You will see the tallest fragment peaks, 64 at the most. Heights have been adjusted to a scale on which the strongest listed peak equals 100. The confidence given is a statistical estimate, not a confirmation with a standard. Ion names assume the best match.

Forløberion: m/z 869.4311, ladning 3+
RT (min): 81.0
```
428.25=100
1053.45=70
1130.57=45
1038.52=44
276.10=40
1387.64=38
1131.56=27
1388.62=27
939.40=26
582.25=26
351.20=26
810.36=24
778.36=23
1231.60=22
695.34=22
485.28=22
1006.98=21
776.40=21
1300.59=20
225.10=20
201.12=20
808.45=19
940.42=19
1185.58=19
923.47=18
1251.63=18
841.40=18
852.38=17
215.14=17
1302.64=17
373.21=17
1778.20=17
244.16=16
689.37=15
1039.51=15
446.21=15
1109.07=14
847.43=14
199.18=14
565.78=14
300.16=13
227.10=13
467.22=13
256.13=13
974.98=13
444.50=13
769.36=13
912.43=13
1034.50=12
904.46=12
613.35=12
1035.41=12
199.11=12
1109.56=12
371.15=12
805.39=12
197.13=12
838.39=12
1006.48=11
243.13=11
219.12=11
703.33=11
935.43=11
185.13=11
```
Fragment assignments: y4 at 428.25, y10 at 1130.57, y10++ at 565.78, y11 +T at 1231.60, y12 +A at 1302.64, b3 +GAM(+15.99) at 276.10, b5 +VA at 446.21, b10 at 935.43, b11 +A at 1006.48, int(SPA) at 256.13, int(PESFIE) at 703.33
Leading candidate: GAM(+15.99)VASFSPAAGQLATPESFIEPPSK
Probability correct: 0.90
Modifications: oxidation on M3
Chemical formula: C116H180N28O38S
Theoretical neutral mass: 2605.2734 Da
Mass error: -0.7 ppm
Bonds covered: 8 of 25
Protein: mRNA-decapping enzyme 1A (DCP1A, Q9NPI6)
Location: 415-440
Organism: Homo sapiens
Order taken from the database: G1-M3, V4-A5, S6-A10, G12-L14, P17-E22, P23-K26
Another precursor seems to contribute: SHELDIDENPASDFDDSGSLLGFK (3+, m/z 870.06): b2 at 225.10, y3 at 351.20, b4 at 467.22, b5 at 582.25, b6 at 695.34, b8 at 939.40, b9 at 1053.45, y11 at 1185.58, y13 at 1387.64

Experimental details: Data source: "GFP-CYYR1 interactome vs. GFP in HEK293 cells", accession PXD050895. The sample under study is from Homo sapiens. Digestion of the proteins employed trypsin. Instrument used: Q Exactive HF-X. Fragmentation used: HCD.